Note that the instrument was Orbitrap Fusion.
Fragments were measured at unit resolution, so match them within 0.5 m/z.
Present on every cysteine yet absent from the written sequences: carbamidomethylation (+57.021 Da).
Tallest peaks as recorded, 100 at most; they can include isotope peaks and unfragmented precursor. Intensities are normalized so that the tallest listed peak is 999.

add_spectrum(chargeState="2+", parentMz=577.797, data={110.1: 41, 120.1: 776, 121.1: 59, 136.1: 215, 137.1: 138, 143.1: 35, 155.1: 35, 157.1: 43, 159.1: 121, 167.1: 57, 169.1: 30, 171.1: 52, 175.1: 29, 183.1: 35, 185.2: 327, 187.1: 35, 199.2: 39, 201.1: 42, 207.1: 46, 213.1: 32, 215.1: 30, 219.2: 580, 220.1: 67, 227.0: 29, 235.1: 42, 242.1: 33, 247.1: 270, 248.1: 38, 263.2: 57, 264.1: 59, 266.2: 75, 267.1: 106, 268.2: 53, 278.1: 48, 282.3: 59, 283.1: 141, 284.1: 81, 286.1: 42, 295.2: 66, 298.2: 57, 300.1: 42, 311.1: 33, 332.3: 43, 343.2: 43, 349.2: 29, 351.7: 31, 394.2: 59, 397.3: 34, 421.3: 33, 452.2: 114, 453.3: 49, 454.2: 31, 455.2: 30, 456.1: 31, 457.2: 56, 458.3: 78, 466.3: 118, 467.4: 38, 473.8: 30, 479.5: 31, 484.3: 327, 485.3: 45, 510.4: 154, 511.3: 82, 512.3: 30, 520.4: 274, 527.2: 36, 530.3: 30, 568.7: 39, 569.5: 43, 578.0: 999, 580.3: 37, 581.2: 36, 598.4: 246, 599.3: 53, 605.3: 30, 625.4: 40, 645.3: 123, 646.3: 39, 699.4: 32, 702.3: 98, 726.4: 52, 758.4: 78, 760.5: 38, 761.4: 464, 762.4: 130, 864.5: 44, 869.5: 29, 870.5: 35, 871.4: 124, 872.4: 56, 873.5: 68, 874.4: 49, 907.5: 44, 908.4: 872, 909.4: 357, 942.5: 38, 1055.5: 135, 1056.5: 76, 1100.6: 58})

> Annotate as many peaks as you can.
185.2 (y1 +R[+10.0083]), 286.1 (y2 +T), 484.3 (y4 +PT), 598.4 (y5 +N), 761.4 (y6 +Y), 908.4 (y7 +F), 1055.5 (y8 +F), 247.1 (b2 +VF), 394.2 (b3 +F), 869.5 (b7), 466.3 (y4-18), 580.3 (y5-18), 219.2 (a2), 942.5 (a8), 120.1 (F immonium), 136.1 (Y immonium), 467.4 (y4-18+i), 485.3 (y4+i), 599.3 (y5+i), 762.4 (y6+i), 909.4 (y7+i), 1056.5 (y8+i)

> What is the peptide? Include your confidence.
VFFYNPTTR[+10.0083], 99%